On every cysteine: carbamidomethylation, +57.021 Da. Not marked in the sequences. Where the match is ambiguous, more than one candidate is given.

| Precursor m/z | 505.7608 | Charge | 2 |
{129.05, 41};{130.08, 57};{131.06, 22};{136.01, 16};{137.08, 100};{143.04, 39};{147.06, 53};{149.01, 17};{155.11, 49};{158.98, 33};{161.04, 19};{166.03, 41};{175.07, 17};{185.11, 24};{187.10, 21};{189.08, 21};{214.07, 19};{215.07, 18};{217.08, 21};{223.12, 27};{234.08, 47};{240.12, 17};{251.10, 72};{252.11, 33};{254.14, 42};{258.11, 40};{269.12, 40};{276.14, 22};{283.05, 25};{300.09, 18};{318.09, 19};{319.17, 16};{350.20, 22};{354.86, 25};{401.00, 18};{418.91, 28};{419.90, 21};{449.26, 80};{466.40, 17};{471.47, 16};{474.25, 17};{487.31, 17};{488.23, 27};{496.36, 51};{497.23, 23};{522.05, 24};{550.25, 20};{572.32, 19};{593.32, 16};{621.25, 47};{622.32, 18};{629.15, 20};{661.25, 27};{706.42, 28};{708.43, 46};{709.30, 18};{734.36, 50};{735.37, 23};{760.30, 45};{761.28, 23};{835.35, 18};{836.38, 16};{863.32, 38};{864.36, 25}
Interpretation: IHVNYDNK[Label:13C(6)15N(2)]
Conf.: 0.90
Theoretical neutral mass: 1009.5072 Da; Precursor error: -0.2 ppm; Intensity explained: 26%; Protein: Glutamine--tRNA ligase (GLN4, P13188); Protein positions: 664-671; Neutral mass: 1009.507 Da
Fragment matches:
155.11  y1+
269.12  y2+
661.25  y5+
760.30  y6+
449.26  y7++
251.10  b2+
350.20  b3+
137.08  y1-H2O+
223.12  a2+
136.01  Imm-Y
761.28  y6+ isotope

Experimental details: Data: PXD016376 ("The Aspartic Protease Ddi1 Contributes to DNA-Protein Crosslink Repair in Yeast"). The sample originates from Saccharomyces cerevisiae. Experimental condition: material: chromatin fraction. Protein cleavage by trypsin. Run on Orbitrap Fusion, fragmented with HCD. Fragments were measured at unit resolution, so match them within 0.5 m/z.